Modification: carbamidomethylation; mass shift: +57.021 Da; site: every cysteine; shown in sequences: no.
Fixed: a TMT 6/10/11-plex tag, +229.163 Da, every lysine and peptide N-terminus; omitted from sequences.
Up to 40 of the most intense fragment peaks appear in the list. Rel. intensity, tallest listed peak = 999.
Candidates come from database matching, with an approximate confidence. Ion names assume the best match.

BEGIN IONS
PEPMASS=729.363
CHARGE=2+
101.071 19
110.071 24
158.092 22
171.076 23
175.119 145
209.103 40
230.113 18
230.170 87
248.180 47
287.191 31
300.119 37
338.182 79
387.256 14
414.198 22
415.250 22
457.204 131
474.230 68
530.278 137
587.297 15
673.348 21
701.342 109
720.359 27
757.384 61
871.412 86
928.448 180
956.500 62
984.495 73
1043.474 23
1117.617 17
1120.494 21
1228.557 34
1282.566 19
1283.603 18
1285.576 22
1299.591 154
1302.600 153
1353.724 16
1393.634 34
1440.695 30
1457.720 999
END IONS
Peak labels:
* 175.119 = y1 +R
* 474.230 = y4 +P[+15.9949]GE
* 757.384 = y7 +P[+15.9949]GL
* 928.448 = y9 +GN
* 1043.474 = y10 +D
* 287.191 = b1 +G
* 415.250 = b2 +Q
* 530.278 = b3 +D
* 587.297 = b4 +G
* 701.342 = b5 +N
* 871.412 = b7 +P[+15.9949]G
* 984.495 = b8 +L
* 1283.603 = b11 +P[+15.9949]GE
* 158.092 = y1-NH3
* 457.204 = y4-NH3
* 387.256 = a2
* 673.348 = a5
* 956.500 = a8
* 720.359 = precursor-H2O(2+)
* 1457.720 = precursor
* 300.119 = int. P[+15.9949]GE
* 101.071 = imm. Q
* 230.170 = whole tag
Putative peptide: GQDGNP[+15.9949]GLP[+15.9949]GER
Reliability: 70%
Next best: other - 30%
Measured neutral mass: 1456.711 Da

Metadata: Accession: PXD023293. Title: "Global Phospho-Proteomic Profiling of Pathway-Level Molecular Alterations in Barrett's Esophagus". Sample species: Homo sapiens. Recorded for this sample: material: esophageal biopsy; multiplexed: Barrett's esophagus, paired adjacent normal and non-Barrett's control biopsies. Enzymatic digestion was performed using trypsin. Run on Q Exactive HF-X. Note that fragments of known charge are reported as if singly charged.